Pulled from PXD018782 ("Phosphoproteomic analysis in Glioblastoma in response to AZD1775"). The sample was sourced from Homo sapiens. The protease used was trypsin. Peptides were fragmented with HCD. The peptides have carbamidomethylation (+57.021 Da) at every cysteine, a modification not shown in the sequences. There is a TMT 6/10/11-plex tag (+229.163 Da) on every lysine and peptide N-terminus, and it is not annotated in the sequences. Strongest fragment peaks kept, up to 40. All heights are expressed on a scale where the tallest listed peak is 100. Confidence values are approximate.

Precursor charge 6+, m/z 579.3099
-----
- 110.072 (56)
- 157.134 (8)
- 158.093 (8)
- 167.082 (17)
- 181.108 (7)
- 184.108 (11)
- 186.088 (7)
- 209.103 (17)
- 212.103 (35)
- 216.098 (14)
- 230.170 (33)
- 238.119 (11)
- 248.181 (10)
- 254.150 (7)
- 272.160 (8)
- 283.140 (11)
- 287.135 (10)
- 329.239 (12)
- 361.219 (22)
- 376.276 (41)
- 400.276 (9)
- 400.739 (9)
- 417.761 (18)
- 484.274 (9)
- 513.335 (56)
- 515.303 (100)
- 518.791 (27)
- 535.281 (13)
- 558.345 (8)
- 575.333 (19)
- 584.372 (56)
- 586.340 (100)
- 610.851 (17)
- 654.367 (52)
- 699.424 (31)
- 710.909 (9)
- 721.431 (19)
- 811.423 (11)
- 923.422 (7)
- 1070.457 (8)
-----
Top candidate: VADALTNAVAHVDDM(ox)PNALSALSDLHAHK
Estimated confidence: very high
Precursor mass error: +3.7 ppm | Share of listed intensity explained: 90% | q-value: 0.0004 | Source protein: Hemoglobin subunit alpha (HBA1, P69905) | Protein positions: 63-91 | Neutral mass: 3469.816 Da
Assignments: 110.072 -> imm H | 158.093 -> int NA-28 | 181.108 -> int AH-28 | 184.108 -> int PN-28 | 186.088 -> int NA | 209.103 -> int AH | 212.103 -> int PN | 216.098 -> int TN | 230.170 -> cleaved tag | 254.150 -> int ALS-18 | 272.160 -> int ALS | 283.140 -> int PNA | 287.135 -> int TNA | 329.239 -> b1 | 361.219 -> y4^2+ | 376.276 -> y1 | 400.276 -> b2 | 417.761 -> y5^2+ | 513.335 -> y2 | 515.303 -> b3 | 518.791 -> y7^2+ | 558.345 -> a4 | 575.333 -> y8^2+ | 584.372 -> y3 | 586.340 -> b4 | 610.851 -> y9^2+ | 654.367 -> y10^2+ | 699.424 -> b5 | 710.909 -> y11^2+ | 721.431 -> y4 | 811.423 -> b14^2+